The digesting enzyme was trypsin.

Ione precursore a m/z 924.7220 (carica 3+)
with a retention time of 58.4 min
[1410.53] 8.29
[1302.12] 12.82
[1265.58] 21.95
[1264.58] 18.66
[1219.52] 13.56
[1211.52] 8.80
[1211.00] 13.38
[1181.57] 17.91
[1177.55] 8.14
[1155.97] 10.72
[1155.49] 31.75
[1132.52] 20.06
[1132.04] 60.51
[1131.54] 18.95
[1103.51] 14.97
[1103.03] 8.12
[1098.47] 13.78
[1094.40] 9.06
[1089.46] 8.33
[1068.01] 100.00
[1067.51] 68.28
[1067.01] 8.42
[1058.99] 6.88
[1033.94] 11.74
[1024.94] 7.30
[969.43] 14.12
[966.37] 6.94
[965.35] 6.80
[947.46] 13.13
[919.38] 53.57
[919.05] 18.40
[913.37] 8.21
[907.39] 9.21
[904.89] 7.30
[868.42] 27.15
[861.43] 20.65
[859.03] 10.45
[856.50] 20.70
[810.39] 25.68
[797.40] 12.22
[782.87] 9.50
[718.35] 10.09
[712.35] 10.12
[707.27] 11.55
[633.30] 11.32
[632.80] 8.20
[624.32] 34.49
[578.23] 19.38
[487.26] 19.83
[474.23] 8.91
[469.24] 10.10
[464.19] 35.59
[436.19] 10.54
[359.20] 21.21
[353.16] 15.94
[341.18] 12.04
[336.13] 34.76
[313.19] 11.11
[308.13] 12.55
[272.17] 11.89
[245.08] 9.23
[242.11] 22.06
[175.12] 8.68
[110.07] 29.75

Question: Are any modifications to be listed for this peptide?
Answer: Yep: cyclisation to pyroglutamate on the N-terminus.

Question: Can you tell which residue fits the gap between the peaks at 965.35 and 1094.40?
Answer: Observed difference: 129.05. Matching residue: glutamate (E). Residue mass: 129.04.

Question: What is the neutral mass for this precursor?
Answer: Applying (m/z − 1.00728) × 3 yields 2771.144 Da.

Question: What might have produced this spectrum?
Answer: [Gln->pyro-Glu]-QSHQNEEEEDEAVSTEHWHQSPR (99%)

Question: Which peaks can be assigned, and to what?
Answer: {"H immonium": 110.07, "y1": 175.12, "y2": 272.17, "a3": 308.13, "b3": 336.13, "int(SHQ)": 353.16, "y3": 359.20, "a4": 436.19, "b4": 464.19, "y7^2": 474.23, "y4": 487.26, "b5": 578.23, "y5": 624.32, "y10^2": 632.80, "y10^2 M+1": 633.30, "b6": 707.27, "y6": 810.39, "p-17^3": 919.05, "p-17^3 M+1": 919.38, "y7": 947.46, "b8": 965.35, "y17-17^2": 1024.94, "y18-17^2": 1089.46, "b9": 1094.40, "y9": 1177.55, "y10": 1264.58, "y10 M+1": 1265.58}

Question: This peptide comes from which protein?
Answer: Histidine-rich calcium-binding protein (Hrc, Q9WVE4), residues 389 to 411.

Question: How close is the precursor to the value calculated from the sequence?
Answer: Against the calculated m/z of 924.7221, the error is -0.1 ppm.

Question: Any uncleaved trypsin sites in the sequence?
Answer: None present.

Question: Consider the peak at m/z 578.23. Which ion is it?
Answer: m/z: 578.23 | Ion: b5 | Description: the first 5 residues (QSHQN), charge 1+